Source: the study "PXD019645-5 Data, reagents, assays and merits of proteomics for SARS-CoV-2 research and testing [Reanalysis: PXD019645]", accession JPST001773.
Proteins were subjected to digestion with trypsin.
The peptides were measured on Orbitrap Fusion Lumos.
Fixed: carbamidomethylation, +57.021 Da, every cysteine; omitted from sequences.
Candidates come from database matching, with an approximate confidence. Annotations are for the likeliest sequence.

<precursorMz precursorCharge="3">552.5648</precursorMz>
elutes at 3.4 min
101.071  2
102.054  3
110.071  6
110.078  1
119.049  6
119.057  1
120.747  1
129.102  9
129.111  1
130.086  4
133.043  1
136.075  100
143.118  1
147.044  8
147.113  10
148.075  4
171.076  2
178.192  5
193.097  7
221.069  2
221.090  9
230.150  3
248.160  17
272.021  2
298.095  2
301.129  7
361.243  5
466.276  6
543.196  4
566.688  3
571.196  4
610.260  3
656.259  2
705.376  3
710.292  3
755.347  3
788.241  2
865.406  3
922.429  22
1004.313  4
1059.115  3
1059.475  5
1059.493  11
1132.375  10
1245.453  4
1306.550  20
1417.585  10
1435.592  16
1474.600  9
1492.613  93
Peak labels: 147.113 [y1 +K], 248.160 [y2 +T], 361.243 [y3 +I], 705.376 [y6 +SEQ], 865.406 [y7 +C], 922.429 [y8 +G], 1059.493 [y9 +H], 610.260 [y10^2 +C], 1306.550 [y11 +S], 1435.592 [y12 +E], 1492.613 [y13 +G], 221.090 [b2 +YG], 129.102 [y1-H2O], 130.086 [y1-NH3], 230.150 [y2-H2O], 1417.585 [y12-H2O], 1474.600 [y13-H2O], 193.097 [a2], 298.095 [internal CH], 101.071 [Imm-Q], 102.054 [Imm-E], 110.071 [Imm-H], 133.043 [Imm-C(cam)], 136.075 [Imm-Y]
Shortlist:
  YGESCHGCSEQITK (very strong, 99%)
Chemical formula: C66H102N20O26S2; Share of listed intensity explained: 79%; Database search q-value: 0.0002